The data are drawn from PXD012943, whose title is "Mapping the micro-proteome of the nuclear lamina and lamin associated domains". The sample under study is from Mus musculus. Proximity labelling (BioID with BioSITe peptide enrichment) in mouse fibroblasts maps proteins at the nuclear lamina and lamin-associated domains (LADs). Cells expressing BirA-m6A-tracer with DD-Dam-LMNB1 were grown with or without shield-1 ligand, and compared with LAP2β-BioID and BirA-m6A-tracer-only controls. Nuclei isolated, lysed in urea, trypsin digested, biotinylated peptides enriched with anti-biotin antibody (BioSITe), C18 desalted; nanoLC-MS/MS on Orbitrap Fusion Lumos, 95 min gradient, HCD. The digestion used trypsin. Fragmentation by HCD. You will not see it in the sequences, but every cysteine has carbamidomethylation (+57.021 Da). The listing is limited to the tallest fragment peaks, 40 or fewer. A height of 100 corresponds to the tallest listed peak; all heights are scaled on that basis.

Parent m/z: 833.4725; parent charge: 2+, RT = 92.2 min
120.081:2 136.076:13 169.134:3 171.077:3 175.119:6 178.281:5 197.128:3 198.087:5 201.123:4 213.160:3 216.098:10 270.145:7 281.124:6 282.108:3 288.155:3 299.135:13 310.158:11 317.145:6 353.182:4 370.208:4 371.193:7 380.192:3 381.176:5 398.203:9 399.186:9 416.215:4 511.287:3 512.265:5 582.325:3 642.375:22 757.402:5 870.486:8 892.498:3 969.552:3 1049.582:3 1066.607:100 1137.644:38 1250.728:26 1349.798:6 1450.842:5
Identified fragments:
PV-28 internal 169.134
y(1) 175.119
PV internal 197.128
b(2)-18 198.087
TV internal 201.123
VL internal 213.160
b(2) 216.098
STV-18 internal 270.145
STV internal 288.155
b(3)-18 299.135
b(3) 317.145
b(4)-18 398.203
b(4)-17 399.186
b(4) 416.215
b(5)-18 511.287
b(6)-18 582.325
y(3) 642.375
y(4) 757.402
y(5) 870.486
PVIDLK(bio) internal 892.498
y(6) 969.552
y(7)-17 1049.582
y(7) 1066.607
b(11) 1137.644
y(9) 1250.728
y(10) 1349.798
y(11) 1450.842
First choice: QSTVLAPVIDLK(bio)R [0.85]; else anything else [0.15]
PTMs: biotinylation on K12 | Elemental formula: C74H128N20O21S | Calculated monoisotopic mass: 1664.9284 Da | Precursor error: +1.3 ppm | Intensity explained: 81% | Bond coverage: 10 of 12 | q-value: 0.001 | Protein: Splicing factor 45 (Rbm17, Q8JZX4) | Position in protein: 47-59 | Taxon: Mus musculus | Order not shown by the fragments: Q1-S2, L5-A6